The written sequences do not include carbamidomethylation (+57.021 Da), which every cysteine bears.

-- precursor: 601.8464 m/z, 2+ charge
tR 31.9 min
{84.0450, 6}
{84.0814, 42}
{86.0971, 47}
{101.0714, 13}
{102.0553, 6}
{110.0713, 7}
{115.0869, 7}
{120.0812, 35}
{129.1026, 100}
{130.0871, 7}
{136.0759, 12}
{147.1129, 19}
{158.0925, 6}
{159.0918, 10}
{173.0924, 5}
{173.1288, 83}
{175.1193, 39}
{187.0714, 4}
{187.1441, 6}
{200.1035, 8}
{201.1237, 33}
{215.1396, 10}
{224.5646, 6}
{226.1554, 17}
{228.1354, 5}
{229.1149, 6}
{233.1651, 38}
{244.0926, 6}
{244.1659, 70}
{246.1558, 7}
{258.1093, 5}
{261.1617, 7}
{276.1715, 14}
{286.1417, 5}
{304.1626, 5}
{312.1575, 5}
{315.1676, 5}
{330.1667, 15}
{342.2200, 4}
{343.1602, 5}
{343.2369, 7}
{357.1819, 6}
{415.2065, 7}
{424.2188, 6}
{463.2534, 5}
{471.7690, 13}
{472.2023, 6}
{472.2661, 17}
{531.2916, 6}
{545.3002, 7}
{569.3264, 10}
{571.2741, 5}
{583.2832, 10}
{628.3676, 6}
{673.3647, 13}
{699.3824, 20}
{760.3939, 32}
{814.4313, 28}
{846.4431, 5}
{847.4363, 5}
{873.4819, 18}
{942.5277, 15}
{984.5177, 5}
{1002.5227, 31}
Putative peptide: IFKDAGVEVPK
Confidence: secure, 99%
Not ruled out: -
Share of listed intensity explained: 49% | Bond coverage: 7 of 10 | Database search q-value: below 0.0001 | Neutral mass: 1201.678 Da | Order not fixed by the main ion series: D4-A5, G6-E8
Fragment annotation: 129.1026 = y1-H2O | 244.1659 = y2 | 86.0971 = imm L/I | 84.0814 = imm K-NH3 | 233.1651 = a2 | 120.0812 = imm F | 814.4313 = y8 | 147.1129 = y1 | 226.1554 = y2-H2O | 942.5277 = y9 | 471.7690 = y9^2+ | 545.3002 = y10^2+ | 130.0871 = y1-NH3 | 261.1617 = b2 | 343.2369 = y3 | 84.0450 = imm E-H2O | 102.0553 = imm E | 244.0926 = internal DAG | 628.3676 = y6 | 463.2534 = y9-NH3^2+ | 315.1676 = internal KDA | 228.1354 = internal AGV | 343.1602 = internal DAGV | 286.1417 = internal GVE

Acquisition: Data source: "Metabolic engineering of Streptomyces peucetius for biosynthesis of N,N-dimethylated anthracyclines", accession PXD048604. Sample origin: Streptomyces peucetius subsp. caesius. The sample was digested using trypsin. These are HCD spectra acquired on Q Exactive HF.